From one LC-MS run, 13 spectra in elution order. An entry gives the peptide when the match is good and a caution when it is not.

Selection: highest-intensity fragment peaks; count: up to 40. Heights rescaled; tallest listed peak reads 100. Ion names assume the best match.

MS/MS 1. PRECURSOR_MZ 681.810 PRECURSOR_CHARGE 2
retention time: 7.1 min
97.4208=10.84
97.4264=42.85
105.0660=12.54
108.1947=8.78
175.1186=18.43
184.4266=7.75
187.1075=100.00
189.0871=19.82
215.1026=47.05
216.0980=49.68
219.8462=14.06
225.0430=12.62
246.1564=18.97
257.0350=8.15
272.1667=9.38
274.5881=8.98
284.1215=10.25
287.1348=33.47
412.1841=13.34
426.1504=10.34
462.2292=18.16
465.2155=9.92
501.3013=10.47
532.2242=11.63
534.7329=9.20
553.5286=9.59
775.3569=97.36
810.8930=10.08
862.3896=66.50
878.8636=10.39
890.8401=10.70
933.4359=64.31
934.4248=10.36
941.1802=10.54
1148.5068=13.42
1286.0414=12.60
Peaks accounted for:
- y1, 175.1186
- y2, 246.1564
- y4, 462.2292
- y7, 775.3569
- y8, 862.3896
- y9, 933.4359
- y11, 1148.5068
- b2, 215.1026
- b3-H2O, 284.1215
- b4-H2O, 412.1841
- a2, 187.1075
- int SQ, 216.0980
- int SQA, 287.1348
ID: DVSQASPSESEAR (99%)
Monoisotopic mass: 1361.6059 Da; Backbone bonds with an ion: 7 of 12; Protein: Leukocyte-associated immunoglobulin-like receptor 1 (LAIR1, Q6GTX8); Protein positions: 73-85

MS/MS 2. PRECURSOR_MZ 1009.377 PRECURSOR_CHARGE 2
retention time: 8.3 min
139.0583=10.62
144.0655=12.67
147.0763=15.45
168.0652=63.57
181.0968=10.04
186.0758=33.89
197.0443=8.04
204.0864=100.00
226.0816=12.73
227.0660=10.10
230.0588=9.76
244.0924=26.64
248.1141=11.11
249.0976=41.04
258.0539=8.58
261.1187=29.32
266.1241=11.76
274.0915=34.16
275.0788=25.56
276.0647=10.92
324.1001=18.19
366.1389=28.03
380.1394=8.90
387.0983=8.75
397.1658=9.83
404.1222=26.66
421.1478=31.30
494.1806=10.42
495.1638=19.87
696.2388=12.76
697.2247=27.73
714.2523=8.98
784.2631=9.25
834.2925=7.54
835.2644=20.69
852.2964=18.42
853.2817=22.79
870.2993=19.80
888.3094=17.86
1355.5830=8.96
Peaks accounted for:
- y1, 147.0763
- y2, 261.1187
- y3, 421.1478
- b2, 266.1241
- b3, 397.1658
- b6, 714.2523
- b8, 888.3094
- y2-NH3, 244.0924
- y3-NH3, 404.1222
- b2-H2O, 248.1141
- b2-NH3, 249.0976
- b3-NH3, 380.1394
- b4-H2O, 494.1806
- b4-NH3, 495.1638
- b6-H2O, 696.2388
- b6-NH3, 697.2247
- b7-NH3, 784.2631
- b8-H2O, 870.2993
- int C[+57.0215]N, 275.0788
- int YC[+57.0215], 324.1001
ID: QHMDSDSSPSSSSTYC[+57.0215]NQ (90%)
Monoisotopic mass: 2016.7425 Da; Backbone bonds with an ion: 7 of 17; Protein: Ribonuclease pancreatic (RNASE1, P07998); Protein positions: 39-56

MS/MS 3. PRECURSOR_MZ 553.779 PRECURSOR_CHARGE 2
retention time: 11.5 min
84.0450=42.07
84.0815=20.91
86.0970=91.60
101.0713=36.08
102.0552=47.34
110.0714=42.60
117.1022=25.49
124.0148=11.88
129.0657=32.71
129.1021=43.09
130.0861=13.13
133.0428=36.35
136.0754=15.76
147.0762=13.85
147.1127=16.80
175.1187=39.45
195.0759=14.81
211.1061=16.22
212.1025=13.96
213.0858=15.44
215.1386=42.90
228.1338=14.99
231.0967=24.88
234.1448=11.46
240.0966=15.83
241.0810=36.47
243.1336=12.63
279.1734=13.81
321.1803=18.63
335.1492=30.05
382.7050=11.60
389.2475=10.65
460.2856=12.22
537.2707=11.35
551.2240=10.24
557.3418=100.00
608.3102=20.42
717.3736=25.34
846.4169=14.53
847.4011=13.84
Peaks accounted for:
- y1, 147.1127
- y2, 234.1448
- y3, 321.1803
- y5, 537.2707
- y6, 608.3102
- b2, 243.1336
- y1-H2O, 129.1021
- y1-NH3, 130.0861
- y8-H2O, 846.4169
- y8-NH3, 847.4011
- a2, 215.1386
- immonium E-H2O, 84.0450
- immonium K-NH3, 84.0815
- immonium L/I, 86.0970
- immonium Q, 101.0713
- immonium E, 102.0552
ID: LEQQACLSSK (99%)
Monoisotopic mass: 1105.5438 Da; Backbone bonds with an ion: 6 of 9; Protein: Testican-2 (SPOCK2, Q92563); Protein positions: 161-170

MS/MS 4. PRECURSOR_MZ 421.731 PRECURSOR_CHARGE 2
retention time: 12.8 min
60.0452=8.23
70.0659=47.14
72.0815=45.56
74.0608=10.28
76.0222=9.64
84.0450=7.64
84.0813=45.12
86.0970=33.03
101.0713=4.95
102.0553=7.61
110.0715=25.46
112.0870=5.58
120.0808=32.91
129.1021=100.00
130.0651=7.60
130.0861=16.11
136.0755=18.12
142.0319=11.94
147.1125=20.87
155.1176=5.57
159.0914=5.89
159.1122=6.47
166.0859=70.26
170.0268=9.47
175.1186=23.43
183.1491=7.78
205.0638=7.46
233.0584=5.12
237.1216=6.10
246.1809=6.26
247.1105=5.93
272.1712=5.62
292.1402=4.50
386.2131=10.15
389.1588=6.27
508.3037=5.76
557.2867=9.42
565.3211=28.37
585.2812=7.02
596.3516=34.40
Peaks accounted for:
- y1, 175.1186
- y4, 386.2131
- y6, 596.3516
- b2, 247.1105
- immonium P, 70.0659
- immonium V, 72.0815
- immonium L/I, 86.0970
- immonium R-NH3, 112.0870
ID: VM[+15.9949]PLGPGR (30%)

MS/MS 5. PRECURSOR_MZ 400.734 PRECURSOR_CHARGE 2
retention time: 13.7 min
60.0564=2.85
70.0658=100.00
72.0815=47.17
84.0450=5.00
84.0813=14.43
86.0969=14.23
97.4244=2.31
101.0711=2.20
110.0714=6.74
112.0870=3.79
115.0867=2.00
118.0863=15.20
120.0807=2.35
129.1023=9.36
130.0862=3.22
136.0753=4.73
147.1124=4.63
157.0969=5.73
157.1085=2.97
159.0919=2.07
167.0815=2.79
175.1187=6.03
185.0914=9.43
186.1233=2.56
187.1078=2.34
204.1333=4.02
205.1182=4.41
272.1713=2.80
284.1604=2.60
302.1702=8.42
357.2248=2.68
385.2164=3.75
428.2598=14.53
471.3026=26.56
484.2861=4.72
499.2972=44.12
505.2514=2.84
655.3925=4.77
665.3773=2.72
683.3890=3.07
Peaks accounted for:
- y1, 118.0863
- y2, 205.1182
- y3, 302.1702
- b3, 357.2248
- b4, 428.2598
- b5, 499.2972
- b7, 683.3890
- y2-H2O, 187.1078
- y3-H2O, 284.1604
- b7-H2O, 665.3773
- a5, 471.3026
- a7, 655.3925
- int PS-CO, 157.0969
- int PS-H2O, 167.0815
- int PS, 185.0914
- immonium P, 70.0658
- immonium V, 72.0815
- immonium R-NH3, 112.0870
ID: RTVAAPSV (98%)
Monoisotopic mass: 799.4552 Da; Backbone bonds with an ion: 5 of 7; Protein: Immunoglobulin kappa constant (IGKC, P01834); Protein positions: 1-8

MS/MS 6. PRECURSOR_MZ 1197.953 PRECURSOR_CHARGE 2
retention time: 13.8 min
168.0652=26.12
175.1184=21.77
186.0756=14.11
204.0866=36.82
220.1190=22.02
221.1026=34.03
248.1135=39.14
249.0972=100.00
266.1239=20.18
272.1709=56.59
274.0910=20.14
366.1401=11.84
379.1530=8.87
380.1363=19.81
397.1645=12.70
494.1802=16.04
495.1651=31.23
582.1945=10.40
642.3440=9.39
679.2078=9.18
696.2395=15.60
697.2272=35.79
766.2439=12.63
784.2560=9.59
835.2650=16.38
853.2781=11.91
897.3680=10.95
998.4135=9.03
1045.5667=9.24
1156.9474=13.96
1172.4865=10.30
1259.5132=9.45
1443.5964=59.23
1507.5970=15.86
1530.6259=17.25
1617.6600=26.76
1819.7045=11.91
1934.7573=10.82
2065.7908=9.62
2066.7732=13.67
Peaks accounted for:
- y1, 175.1184
- y13, 1507.5970
- b2, 266.1239
- b3, 397.1645
- y7-CH4SO, 897.3680
- y8-CH4SO, 998.4135
- y10-CH4SO, 1172.4865
- y11-CH4SO, 1259.5132
- y13-CH4SO, 1443.5964
- y14-CH4SO, 1530.6259
- y15-CH4SO, 1617.6600
- y18-CH4SO, 1934.7573
- y19-CH4SO, 2065.7908
- b2-H2O, 248.1135
- b2-NH3, 249.0972
- b3-H2O, 379.1530
- b3-NH3, 380.1363
- b4-H2O, 494.1802
- b4-NH3, 495.1651
- b5-NH3, 582.1945
- b6-H2O, 696.2395
- b6-NH3, 697.2272
- b7-NH3, 784.2560
ID: QHMDSDSSPSSSSTYCNQM[+15.9949]MR (25%); else QHMDSDSSPSSSSTYCNQMM[+15.9949]R (25%); else QHMDSDSSP[+15.9949]SSSSTYCNQMMR (10%)

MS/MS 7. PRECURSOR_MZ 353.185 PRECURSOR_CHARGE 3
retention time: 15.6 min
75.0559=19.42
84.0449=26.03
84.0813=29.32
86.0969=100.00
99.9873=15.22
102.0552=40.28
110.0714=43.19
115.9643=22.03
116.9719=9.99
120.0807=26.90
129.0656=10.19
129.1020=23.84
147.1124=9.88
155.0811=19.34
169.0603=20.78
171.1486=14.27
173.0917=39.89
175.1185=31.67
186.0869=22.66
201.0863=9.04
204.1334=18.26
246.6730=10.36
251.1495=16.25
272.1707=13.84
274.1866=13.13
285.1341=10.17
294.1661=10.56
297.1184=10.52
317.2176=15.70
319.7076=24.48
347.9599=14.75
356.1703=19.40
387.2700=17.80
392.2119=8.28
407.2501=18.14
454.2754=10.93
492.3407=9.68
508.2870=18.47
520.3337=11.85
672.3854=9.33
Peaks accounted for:
- y1, 147.1124
- y2, 204.1334
- y3, 317.2176
- y4, 454.2754
- y6, 672.3854
- b2, 201.0863
- y1-H2O, 129.1020
- y7-NH3^2, 392.2119
- a2, 173.0917
- int AFH, 356.1703
- immonium E-H2O, 84.0449
- immonium K-NH3, 84.0813
- immonium L/I, 86.0969
- immonium E, 102.0552
- immonium H, 110.0714
- immonium F, 120.0807
ID: AEGQAFHLGK (90%)
Monoisotopic mass: 1056.5352 Da; Backbone bonds with an ion: 6 of 9; Protein: Apolipoprotein D (APOD, P05090); Protein positions: 18-27

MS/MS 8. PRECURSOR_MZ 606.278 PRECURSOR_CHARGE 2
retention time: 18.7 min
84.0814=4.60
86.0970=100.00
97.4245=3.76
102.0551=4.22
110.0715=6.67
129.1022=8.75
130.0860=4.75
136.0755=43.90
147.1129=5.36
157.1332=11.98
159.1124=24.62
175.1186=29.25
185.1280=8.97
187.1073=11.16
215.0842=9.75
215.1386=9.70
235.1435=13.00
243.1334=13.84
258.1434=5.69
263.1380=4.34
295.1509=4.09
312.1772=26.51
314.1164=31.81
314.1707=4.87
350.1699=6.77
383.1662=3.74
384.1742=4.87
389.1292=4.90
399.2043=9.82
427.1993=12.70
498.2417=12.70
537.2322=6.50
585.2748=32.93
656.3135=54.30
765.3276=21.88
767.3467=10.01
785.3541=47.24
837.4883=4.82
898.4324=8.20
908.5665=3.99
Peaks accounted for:
- y1, 175.1186
- y2, 312.1772
- y4, 498.2417
- y5, 585.2748
- y6, 656.3135
- y7, 785.3541
- y8, 898.4324
- b3, 314.1164
- b4, 427.1993
- y2-NH3, 295.1509
- y7-H2O, 767.3467
- y7-H2O^2, 384.1742
- a2, 215.0842
- a4, 399.2043
- int AL-CO, 157.1332
- int AL, 185.1280
- int LE-CO, 215.1386
- int LE, 243.1334
- int ALE, 314.1707
- immonium L/I, 86.0970
- immonium E, 102.0551
- immonium H, 110.0715
ID: C[+39.9949]VALEASGEHR (70%)

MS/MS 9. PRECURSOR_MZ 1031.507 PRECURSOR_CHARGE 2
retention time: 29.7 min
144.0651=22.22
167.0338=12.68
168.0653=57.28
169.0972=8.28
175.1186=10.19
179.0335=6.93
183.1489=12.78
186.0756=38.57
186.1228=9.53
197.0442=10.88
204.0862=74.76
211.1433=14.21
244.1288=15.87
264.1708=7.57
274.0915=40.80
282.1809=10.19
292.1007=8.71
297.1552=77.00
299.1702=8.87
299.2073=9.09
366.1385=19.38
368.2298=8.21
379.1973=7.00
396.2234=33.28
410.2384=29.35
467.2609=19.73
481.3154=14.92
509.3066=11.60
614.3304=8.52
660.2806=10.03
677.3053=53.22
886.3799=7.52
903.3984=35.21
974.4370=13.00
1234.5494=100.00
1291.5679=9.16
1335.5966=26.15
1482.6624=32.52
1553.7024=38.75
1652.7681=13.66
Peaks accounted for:
- y1, 175.1186
- y6, 677.3053
- y8, 903.3984
- y9, 974.4370
- y11, 1234.5494
- y12, 1335.5966
- y13, 1482.6624
- y14, 1553.7024
- y15, 1652.7681
- b2, 211.1433
- b3, 282.1809
- b4, 410.2384
- b5, 509.3066
- y6-NH3, 660.2806
- b3-H2O, 264.1708
- a2, 183.1489
- a5, 481.3154
- int PA, 169.0972
- int PAQ, 297.1552
- int AQV, 299.1702
- int PAQV, 396.2234
- int PAQVA, 467.2609
- int PAQVAF, 614.3304
ID: LPAQVAFTPYAPEPGSTC[+57.0215]R (99%)
Monoisotopic mass: 2060.9990 Da; Backbone bonds with an ion: 11 of 18; Protein: Tumor necrosis factor receptor superfamily member 1B (TNFRSF1B, P20333); Protein positions: 23-41

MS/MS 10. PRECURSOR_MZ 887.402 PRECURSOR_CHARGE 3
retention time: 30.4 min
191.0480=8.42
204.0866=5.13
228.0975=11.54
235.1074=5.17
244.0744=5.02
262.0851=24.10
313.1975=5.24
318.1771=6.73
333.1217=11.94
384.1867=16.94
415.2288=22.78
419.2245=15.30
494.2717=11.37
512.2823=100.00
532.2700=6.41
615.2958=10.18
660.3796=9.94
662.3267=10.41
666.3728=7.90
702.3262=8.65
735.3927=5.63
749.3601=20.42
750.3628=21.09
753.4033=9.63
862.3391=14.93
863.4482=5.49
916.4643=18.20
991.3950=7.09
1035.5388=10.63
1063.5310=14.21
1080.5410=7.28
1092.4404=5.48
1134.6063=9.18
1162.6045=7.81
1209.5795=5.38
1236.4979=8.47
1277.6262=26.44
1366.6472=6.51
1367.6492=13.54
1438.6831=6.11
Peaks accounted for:
- y4, 318.1771
- y5, 415.2288
- y6, 512.2823
- y12, 1236.4979
ID: RVPAGQSYFVDFGSTEC[+57.0215]SC[+57.0215]PPGGGK (60%)

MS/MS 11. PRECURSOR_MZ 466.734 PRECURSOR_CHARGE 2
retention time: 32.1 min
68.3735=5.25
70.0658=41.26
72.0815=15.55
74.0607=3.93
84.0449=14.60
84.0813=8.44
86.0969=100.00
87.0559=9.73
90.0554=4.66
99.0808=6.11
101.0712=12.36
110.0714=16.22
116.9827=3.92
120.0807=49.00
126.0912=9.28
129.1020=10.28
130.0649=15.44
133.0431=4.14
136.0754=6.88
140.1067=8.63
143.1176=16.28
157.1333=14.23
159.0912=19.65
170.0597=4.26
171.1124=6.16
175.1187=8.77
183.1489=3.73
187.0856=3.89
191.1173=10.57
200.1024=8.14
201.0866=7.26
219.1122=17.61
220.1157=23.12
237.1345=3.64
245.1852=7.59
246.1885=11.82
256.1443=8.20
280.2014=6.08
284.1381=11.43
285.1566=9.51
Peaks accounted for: -
ID: not identified

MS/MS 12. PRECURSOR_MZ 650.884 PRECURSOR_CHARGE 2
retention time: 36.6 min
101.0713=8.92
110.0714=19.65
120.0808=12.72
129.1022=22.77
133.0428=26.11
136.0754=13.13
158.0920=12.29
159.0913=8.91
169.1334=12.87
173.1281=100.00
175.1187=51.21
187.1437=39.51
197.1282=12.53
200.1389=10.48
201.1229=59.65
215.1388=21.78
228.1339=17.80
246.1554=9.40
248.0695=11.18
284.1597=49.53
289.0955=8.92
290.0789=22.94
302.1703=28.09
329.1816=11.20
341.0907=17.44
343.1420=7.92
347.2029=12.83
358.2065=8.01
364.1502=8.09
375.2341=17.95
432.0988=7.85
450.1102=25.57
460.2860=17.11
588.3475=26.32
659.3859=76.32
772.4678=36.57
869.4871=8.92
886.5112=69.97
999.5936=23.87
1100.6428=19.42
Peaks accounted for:
- y1, 175.1187
- y2, 246.1554
- y3, 347.2029
- y4, 460.2860
- y5, 588.3475
- y6, 659.3859
- y7, 772.4678
- y8, 886.5112
- y9, 999.5936
- y10, 1100.6428
- b2, 201.1229
- b3, 302.1703
- y1-NH3, 158.0920
- y8-NH3, 869.4871
- b3-H2O, 284.1597
- a2, 173.1281
- int LT-CO, 187.1437
- int LT-H2O, 197.1282
- int LN-CO, 200.1389
- int LT, 215.1388
- int LN, 228.1339
- int TLN, 329.1816
- immonium Q, 101.0713
ID: SLTLNLAQLTAR (99%)
Monoisotopic mass: 1299.7510 Da; Backbone bonds with an ion: 10 of 11; Protein: Matrilin-4 (MATN4, O95460); Protein positions: 599-610

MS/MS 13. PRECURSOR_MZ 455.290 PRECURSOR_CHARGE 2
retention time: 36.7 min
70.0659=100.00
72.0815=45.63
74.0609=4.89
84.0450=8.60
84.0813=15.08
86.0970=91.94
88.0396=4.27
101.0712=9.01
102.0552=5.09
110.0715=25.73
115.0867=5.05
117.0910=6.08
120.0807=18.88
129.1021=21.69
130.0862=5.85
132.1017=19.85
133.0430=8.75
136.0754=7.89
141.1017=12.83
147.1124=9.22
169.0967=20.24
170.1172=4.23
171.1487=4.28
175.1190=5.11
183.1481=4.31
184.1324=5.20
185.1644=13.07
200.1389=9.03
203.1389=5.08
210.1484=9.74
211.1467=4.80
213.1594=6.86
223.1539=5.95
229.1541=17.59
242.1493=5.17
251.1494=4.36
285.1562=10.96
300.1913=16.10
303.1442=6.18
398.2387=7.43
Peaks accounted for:
- y1, 132.1017
- y2, 203.1389
- y3, 300.1913
- b2, 213.1594
- b4, 398.2387
- a2, 185.1644
- int PA-CO, 141.1017
- int PA, 169.0967
- int LQ, 242.1493
- int QGV, 285.1562
- immonium P, 70.0659
- immonium V, 72.0815
- immonium Q-NH3, 84.0450
- immonium L/I, 86.0970
- immonium Q, 101.0712
ID: VLQGVLPAL (65%)

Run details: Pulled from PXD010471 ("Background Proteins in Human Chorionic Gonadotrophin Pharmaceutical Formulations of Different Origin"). Sample organism: Homo sapiens. The study surveys proteins other than human chorionic gonadotrophin in commercial hCG pharmaceutical formulations. Several batches of urine-derived products and one recombinant product were digested and analysed by shotgun proteomics to identify contaminating urinary proteins. Formulations dissolved in 50 mM TEAB, reduced with DTT, alkylated with iodoacetamide, trypsin-digested overnight; LC-MS/MS on a Q Exactive. The sample was digested using trypsin. MS/MS on Q Exactive, fragmentation by HCD.